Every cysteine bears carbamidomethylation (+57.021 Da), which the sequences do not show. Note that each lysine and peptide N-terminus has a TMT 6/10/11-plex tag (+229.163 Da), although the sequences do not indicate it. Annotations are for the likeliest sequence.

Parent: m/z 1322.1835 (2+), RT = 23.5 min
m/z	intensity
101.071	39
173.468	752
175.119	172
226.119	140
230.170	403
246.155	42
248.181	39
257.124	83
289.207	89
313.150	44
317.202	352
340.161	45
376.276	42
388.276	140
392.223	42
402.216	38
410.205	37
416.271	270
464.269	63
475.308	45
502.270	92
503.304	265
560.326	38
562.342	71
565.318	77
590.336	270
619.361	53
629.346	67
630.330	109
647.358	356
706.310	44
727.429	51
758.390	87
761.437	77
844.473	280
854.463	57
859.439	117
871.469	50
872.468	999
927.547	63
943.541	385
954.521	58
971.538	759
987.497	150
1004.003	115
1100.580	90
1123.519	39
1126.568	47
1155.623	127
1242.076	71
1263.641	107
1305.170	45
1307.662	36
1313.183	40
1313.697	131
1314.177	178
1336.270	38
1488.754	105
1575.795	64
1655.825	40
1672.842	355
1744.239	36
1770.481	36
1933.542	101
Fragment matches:
175.119 y1
246.155 y2
502.270 y4
630.330 y5
758.390 y6
859.439 y7
987.497 y8
1100.580 y9
1263.641 y10
1488.754 y12
1575.795 y13
1672.842 y14
317.202 b1
416.271 b2
503.304 b3
590.336 b4
647.358 b5
872.468 b7
971.538 b8
1155.623 b10
1655.825 y14-NH3
629.346 b5-H2O
854.463 b7-H2O
954.521 b8-NH3
289.207 a1
388.276 a2
475.308 a3
562.342 a4
619.361 a5
844.473 a7
943.541 a8
1313.183 precursor-H2O++
226.119 PQ internal
257.124 QQ internal
313.150 SPQ internal
410.205 PSPQ internal
101.071 Imm-Q
230.170 tag ion
Best match: SVSSGPQVPSPQYLQTQQQQAR (99%)
Chemical formula: C110[13C]4H184N33[15N]O38 | Theoretical neutral mass: 2642.3615 Da | Error: -3.4 ppm | Bond coverage: 18 of 21 | From protein: RHO1 GDP-GTP exchange protein 1-like protein (CTHT_0008080, G0RZY6) | Position in protein: 129-150 | Species: Chaetomium thermophilum | Observed mass: 2642.352 Da | Residues the ladder does not order: P6-Q7, P11-Q12

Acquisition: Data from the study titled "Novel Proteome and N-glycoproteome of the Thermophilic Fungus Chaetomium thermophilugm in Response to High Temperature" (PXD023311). Biological source: Thermochaetoides thermophila. Conditions of this sample: strain: CGMCC 3.17990; material: mycelium; medium: CCM medium; time: 3 days growth; temperature: 30, 50 and 55 °C mixed in one TMT set; fraction: 4. Proteins were digested with trypsin. Instrument: Q Exactive Plus; fragmentation: HCD.